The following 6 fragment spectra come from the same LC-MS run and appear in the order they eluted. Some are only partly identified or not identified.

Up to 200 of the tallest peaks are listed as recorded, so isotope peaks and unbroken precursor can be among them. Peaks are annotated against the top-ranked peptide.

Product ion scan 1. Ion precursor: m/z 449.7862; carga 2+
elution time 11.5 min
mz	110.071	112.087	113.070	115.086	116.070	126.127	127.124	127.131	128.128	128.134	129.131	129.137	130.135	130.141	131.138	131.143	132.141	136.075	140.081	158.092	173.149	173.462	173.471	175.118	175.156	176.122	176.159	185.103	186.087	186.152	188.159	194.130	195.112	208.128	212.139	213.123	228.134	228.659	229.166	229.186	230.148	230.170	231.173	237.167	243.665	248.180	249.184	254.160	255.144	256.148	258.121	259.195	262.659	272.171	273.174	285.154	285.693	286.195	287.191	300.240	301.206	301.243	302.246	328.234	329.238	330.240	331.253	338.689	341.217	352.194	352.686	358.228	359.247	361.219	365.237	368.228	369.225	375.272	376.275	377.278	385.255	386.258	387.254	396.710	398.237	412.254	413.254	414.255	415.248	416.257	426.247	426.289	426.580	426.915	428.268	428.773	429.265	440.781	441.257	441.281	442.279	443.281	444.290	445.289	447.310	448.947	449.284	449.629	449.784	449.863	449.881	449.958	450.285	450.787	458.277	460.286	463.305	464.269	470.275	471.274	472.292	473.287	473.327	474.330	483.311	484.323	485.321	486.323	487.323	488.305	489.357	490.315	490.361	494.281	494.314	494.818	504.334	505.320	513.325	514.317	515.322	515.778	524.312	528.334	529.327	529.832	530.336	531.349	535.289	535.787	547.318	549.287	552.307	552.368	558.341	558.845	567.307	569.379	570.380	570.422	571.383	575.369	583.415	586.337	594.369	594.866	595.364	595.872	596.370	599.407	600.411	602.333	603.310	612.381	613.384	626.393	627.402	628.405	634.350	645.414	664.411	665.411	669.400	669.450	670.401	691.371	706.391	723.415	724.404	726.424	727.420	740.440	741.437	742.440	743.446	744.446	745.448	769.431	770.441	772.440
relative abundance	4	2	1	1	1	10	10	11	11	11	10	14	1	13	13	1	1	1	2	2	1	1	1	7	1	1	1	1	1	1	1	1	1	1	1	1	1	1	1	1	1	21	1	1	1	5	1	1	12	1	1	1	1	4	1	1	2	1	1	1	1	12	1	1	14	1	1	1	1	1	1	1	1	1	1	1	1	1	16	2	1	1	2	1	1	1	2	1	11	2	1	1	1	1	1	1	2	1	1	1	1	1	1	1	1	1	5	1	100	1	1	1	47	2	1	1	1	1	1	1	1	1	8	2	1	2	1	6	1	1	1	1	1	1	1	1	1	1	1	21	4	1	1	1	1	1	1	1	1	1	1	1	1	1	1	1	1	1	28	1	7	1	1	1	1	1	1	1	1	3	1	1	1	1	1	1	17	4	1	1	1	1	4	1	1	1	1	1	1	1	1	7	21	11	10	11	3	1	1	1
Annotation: y_1 +R (175.118) | y_2 +P (272.171) | b_1 +(tmt)-A (301.206) | b_2 +G (358.228) | b_4 +IG (528.334) | b_5 +V (627.402) | y_1-NH3 (158.092) | y_2-H2O (254.160) | y_2-NH3 (255.144) | y_5-NH3 (524.312) | y_5-NH3^2 (262.659) | a_5 (599.407) | parent-H2O^2 (440.781) | parent^2 (449.784) | immonium R-NH3 (112.087) | tag ion (230.170) | reporter ion (126.127) | reporter ion (127.124) | reporter ion (127.131) | reporter ion (128.128) | reporter ion (128.134) | reporter ion (129.131) | reporter ion (129.137) | reporter ion (130.135) | reporter ion (130.141) | reporter ion (131.138) | reporter ion (131.143) | reporter ion iso1 (132.141) | y_1 iso1 (176.122) | tag ion iso1 (231.173) | y_2-NH3 iso1 (256.148) | y_2 iso1 (273.174) | parent-H2O^2 iso1 (441.281) | a_5 iso1 (600.411) | b_5 iso1 (628.405)
Sequences that fit:
1. (tmt)-AGIGVPR: unlikely
2. (tmt)-GAIGVPR: unlikely
Two adjacent residues could be the other way round.

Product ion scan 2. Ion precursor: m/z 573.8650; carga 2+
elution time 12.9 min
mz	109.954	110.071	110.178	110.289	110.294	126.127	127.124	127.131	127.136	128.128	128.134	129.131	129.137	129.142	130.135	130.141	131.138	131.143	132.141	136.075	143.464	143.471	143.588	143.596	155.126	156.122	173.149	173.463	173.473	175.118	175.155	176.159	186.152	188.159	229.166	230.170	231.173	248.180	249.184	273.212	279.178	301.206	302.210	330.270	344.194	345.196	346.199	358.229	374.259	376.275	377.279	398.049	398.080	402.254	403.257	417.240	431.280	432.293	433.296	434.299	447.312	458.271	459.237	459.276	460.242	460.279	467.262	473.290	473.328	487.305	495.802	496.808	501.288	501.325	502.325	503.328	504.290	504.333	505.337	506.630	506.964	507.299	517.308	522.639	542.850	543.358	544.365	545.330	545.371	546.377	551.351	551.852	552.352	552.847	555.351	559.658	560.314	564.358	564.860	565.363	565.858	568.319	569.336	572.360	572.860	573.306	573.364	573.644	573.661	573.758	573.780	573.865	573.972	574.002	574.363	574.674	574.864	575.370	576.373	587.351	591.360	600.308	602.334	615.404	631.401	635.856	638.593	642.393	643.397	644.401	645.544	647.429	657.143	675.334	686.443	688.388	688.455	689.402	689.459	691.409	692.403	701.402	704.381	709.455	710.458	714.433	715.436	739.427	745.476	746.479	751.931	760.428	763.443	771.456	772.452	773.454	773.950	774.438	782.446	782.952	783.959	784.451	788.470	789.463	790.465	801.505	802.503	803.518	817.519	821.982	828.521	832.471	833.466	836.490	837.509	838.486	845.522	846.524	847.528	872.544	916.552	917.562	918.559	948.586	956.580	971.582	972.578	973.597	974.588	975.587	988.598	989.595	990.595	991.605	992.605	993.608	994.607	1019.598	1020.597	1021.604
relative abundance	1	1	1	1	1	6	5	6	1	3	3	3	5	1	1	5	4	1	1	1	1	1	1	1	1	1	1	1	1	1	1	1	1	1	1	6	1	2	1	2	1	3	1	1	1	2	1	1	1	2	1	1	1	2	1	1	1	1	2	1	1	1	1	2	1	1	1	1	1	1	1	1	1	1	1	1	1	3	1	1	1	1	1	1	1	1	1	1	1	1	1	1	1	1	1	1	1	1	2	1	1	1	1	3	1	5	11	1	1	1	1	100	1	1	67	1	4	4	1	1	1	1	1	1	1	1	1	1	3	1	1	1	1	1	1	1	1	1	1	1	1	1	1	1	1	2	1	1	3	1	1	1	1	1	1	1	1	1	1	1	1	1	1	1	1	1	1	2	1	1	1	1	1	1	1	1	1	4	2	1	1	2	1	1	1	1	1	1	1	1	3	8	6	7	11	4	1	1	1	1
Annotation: y_1 +K(tmt) (376.275) | y_2 +G (433.296) | y_3 +A (504.333) | y_5 +LA (688.455) | y_6 +G (745.476) | y_7 +T (846.524) | b_1 +(tmt)-A (301.206) | b_2 +T (402.254) | b_3 +G (459.276) | b_5 +LA (643.397) | b_6 +A (714.433) | b_7 +G (771.456) | y_3-NH3 (487.305) | y_7-H2O (828.521) | a_1 (273.212) | a_2 (374.259) | a_3 (431.280) | a_5 (615.404) | a_6 (686.443) | parent-H2O^2 (564.860) | parent^2 (573.865) | tag ion (230.170) | reporter ion (126.127) | reporter ion (127.124) | reporter ion (127.131) | reporter ion (127.136) | reporter ion (128.128) | reporter ion (128.134) | reporter ion (129.131) | reporter ion (129.137) | reporter ion (129.142) | reporter ion (130.135) | reporter ion (130.141) | reporter ion (131.138) | reporter ion (131.143) | reporter ion iso1 (132.141) | tag ion iso1 (231.173) | b_1 iso1 (302.210) | y_1 iso1 (377.279) | b_2 iso1 (403.257) | y_2 iso1 (434.299) | b_3 iso1 (460.279) | y_3 iso1 (505.337) | parent-H2O^2 iso1 (565.363) | parent^2 iso1 (574.363) | parent^2 iso2 (574.864) | parent^2 iso3 (575.370) | b_5 iso1 (644.401) | y_5 iso1 (689.459) | b_6 iso1 (715.436) | y_6 iso1 (746.479) | y_7 iso1 (847.528)
Sequences that fit:
1. (tmt)-ATGLAAGK(tmt): likely

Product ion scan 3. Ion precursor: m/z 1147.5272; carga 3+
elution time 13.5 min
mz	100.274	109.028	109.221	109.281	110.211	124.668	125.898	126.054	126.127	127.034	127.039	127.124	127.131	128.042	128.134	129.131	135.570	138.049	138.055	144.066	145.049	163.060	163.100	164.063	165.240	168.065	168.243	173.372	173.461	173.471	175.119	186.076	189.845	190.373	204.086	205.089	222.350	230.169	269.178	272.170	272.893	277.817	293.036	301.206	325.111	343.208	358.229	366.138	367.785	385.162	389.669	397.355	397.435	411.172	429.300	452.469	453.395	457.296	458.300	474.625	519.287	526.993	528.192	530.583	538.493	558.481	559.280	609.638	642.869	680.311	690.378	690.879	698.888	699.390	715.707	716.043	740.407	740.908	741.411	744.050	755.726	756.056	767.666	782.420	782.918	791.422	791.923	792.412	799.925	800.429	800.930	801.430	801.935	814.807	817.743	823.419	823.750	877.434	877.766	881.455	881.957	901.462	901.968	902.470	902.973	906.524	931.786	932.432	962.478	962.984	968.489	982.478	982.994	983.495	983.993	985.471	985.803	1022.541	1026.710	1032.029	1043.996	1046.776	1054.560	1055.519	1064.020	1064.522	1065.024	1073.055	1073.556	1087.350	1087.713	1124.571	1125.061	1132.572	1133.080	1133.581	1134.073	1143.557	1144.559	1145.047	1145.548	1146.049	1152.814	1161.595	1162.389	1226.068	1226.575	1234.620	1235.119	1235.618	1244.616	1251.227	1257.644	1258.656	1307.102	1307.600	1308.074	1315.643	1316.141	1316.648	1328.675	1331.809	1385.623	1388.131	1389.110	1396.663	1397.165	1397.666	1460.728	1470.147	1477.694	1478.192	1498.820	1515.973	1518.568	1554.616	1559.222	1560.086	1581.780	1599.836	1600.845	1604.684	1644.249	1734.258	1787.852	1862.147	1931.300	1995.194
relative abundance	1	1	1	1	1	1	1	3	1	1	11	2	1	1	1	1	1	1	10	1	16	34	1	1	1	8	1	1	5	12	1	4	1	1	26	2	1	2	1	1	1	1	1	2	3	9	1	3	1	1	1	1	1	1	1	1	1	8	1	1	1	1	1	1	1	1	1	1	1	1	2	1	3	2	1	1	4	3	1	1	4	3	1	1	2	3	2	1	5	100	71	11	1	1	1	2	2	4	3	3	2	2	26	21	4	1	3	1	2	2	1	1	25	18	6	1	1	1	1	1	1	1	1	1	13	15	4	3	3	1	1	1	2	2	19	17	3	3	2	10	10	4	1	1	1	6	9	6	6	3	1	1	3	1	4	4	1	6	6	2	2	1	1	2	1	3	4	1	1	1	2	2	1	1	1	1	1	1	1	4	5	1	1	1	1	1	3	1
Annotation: -
Sequences that fit: unidentified

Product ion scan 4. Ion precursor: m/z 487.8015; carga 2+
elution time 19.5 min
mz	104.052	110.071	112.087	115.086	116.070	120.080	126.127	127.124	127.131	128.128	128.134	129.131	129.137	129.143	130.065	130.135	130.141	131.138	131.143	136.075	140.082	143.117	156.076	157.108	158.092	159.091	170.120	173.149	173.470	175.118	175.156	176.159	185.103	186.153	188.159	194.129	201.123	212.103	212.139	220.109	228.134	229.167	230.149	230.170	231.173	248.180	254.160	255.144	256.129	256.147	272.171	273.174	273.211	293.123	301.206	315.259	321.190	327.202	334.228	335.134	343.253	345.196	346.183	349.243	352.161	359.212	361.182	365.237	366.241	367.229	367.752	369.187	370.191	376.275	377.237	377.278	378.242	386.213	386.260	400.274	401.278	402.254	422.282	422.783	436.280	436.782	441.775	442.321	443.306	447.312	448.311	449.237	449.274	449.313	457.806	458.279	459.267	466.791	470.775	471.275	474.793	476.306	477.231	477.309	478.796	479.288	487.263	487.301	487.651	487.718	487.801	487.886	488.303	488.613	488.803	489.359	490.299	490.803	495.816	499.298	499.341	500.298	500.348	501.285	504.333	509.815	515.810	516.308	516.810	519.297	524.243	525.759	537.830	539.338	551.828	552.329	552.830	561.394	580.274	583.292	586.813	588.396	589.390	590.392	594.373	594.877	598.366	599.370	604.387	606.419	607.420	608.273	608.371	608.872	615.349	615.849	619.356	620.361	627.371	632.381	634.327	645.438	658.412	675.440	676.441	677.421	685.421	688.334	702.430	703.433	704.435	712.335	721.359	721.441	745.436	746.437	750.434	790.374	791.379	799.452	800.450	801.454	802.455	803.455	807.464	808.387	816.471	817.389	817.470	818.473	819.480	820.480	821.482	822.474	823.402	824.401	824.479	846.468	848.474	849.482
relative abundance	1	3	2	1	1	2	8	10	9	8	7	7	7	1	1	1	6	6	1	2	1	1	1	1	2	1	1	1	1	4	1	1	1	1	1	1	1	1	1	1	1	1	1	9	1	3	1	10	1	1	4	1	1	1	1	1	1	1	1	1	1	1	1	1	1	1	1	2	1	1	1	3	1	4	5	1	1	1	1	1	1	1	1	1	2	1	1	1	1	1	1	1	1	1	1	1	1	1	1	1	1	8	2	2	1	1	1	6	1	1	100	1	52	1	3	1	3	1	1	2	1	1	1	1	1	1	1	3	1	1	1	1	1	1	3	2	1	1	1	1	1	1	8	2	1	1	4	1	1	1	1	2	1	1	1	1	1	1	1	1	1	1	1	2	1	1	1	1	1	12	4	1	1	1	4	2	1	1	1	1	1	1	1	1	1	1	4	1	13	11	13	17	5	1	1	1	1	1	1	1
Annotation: -
Sequences that fit: no reliable match

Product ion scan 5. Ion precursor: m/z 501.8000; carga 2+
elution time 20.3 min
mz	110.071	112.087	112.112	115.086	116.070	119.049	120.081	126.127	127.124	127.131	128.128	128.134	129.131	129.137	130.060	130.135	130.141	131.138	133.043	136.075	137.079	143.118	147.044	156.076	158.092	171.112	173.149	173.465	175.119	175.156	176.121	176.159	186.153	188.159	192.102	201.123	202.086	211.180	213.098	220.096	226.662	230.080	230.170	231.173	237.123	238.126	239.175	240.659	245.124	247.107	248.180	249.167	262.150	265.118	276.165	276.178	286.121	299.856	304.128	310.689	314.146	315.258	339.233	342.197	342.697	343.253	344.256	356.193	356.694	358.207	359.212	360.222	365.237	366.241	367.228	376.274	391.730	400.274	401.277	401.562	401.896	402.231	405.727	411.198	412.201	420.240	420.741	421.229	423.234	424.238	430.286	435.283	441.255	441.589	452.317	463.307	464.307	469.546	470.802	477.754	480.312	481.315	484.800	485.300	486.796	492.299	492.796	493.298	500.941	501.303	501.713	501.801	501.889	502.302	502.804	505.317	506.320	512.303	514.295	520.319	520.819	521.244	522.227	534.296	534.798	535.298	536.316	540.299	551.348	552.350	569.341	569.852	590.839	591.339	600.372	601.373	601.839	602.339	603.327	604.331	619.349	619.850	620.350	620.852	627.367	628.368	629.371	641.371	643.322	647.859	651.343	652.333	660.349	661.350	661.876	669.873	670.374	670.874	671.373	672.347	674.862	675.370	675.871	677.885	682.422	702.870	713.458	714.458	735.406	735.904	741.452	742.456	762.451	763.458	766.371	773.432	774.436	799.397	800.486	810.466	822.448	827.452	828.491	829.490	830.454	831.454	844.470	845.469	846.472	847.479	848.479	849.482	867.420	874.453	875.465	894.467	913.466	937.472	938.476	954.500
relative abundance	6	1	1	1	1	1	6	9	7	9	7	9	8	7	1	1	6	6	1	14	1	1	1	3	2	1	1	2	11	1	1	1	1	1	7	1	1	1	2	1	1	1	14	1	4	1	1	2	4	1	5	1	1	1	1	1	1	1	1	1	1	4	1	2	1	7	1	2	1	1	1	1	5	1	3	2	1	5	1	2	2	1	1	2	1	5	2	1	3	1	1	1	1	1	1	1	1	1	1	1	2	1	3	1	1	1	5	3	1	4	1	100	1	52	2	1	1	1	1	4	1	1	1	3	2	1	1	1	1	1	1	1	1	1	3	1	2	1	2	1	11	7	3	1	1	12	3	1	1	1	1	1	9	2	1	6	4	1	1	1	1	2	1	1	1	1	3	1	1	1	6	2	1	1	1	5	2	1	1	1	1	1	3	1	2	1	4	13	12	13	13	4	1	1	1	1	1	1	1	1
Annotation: y_1 +R (175.119) | y_2 +S (262.150) | y_5 +PML (603.327) | y_6 +G (660.349) | b_1 +(tmt)-L (343.253) | b_2 +G (400.274) | b_4 +PM (628.368) | b_5 +L (741.452) | b_6 +S (828.491) | y_1-NH3 (158.092) | y_2-NH3 (245.124) | y_3-NH3 (358.207) | y_6-NH3 (643.322) | b_6-H2O (810.466) | a_1 (315.258) | a_4 (600.372) | a_5 (713.458) | a_6 (800.486) | parent-H2O^2 (492.796) | parent^2 (501.801) | internal GPM (286.121) | immonium R-NH3 (112.087) | tag ion (230.170) | reporter ion (126.127) | reporter ion (127.124) | reporter ion (127.131) | reporter ion (128.128) | reporter ion (128.134) | reporter ion (129.131) | reporter ion (129.137) | reporter ion (130.135) | reporter ion (130.141) | reporter ion (131.138) | y_1 iso1 (176.121) | tag ion iso1 (231.173) | b_1 iso1 (344.256) | y_3-NH3 iso1 (359.212) | b_2 iso1 (401.277) | parent-H2O^2 iso1 (493.298) | parent^2 iso1 (502.302) | parent^2 iso2 (502.804) | a_4 iso1 (601.373) | y_5 iso1 (604.331) | b_4 iso1 (629.371) | y_6 iso1 (661.350) | a_5 iso1 (714.458) | b_5 iso1 (742.456) | b_6 iso1 (829.490)
Sequences that fit:
1. (tmt)-LGPMLSR: possible

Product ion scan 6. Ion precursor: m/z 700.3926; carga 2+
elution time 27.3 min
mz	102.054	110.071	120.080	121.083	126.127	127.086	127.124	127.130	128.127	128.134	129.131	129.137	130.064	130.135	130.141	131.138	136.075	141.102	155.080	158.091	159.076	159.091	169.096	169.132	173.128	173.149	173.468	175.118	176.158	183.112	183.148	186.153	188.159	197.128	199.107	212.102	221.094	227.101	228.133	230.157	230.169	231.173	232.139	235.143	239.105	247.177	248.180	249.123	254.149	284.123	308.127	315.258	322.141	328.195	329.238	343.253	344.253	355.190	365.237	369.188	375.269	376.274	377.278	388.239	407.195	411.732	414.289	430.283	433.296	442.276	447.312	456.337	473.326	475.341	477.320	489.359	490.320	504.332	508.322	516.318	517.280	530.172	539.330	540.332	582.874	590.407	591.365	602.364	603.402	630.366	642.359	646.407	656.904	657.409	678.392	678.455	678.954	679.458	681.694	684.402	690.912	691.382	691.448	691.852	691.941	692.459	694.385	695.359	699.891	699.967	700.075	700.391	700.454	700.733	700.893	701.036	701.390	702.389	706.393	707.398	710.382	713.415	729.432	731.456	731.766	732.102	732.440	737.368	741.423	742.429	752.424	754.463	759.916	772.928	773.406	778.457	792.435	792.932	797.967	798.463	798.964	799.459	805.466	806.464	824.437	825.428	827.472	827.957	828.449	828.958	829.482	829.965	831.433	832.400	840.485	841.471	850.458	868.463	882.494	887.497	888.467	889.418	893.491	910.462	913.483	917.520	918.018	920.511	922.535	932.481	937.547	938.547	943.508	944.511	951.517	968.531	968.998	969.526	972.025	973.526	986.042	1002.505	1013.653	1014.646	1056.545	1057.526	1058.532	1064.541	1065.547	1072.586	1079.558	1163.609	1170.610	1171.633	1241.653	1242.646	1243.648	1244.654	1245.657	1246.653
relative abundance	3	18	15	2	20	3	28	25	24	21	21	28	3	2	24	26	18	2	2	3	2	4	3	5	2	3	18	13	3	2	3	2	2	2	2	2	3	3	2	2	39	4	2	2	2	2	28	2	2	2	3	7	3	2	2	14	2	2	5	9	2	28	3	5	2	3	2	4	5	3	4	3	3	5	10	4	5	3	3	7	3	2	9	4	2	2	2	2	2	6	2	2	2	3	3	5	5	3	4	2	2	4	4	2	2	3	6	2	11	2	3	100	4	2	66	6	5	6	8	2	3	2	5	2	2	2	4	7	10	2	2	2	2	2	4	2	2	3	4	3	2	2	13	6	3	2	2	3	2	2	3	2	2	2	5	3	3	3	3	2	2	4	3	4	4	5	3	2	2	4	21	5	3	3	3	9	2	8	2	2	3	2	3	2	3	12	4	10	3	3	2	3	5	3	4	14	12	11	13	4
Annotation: y_1 +R (175.118) | y_6 (694.385) | y_8 +SE (910.462) | y_9 +F (1057.526) | b_1 +(tmt)-L (343.253) | b_2 +F (490.320) | b_4 +SE (706.393) | b_5 +V (805.466) | b_6 +Y (968.531) | y_1-NH3 (158.091) | a_1 (315.258) | parent-H2O^2 (691.382) | parent^2 (700.391) | immonium E (102.054) | immonium F (120.080) | immonium Y (136.075) | tag ion (230.169) | reporter ion (126.127) | reporter ion (127.124) | reporter ion (127.130) | reporter ion (128.127) | reporter ion (128.134) | reporter ion (129.131) | reporter ion (129.137) | reporter ion (130.135) | reporter ion (130.141) | reporter ion (131.138) | immonium F iso1 (121.083) | tag ion iso1 (231.173) | b_1 iso1 (344.253) | parent^2 iso1 (700.893) | parent^2 iso2 (701.390) | b_4 iso1 (707.398) | b_5 iso1 (806.464) | b_6 iso1 (969.526) | y_9 iso1 (1058.532)
Sequences that fit:
1. (tmt)-LFSEVYVSAR: likely

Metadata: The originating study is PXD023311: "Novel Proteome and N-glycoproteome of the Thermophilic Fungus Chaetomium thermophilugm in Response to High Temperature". Material from Thermochaetoides thermophila was analysed. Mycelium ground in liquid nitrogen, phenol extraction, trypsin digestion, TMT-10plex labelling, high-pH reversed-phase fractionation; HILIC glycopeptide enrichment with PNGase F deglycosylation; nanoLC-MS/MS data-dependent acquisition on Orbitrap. Conditions of this sample: strain: CGMCC 3.17990; material: mycelium; medium: CCM medium; time: 3 days growth; temperature: 30, 50 and 55 °C mixed in one TMT set; fraction: 17. Proteins were subjected to digestion with trypsin. Instrument: Q Exactive Plus (fragmentation by HCD).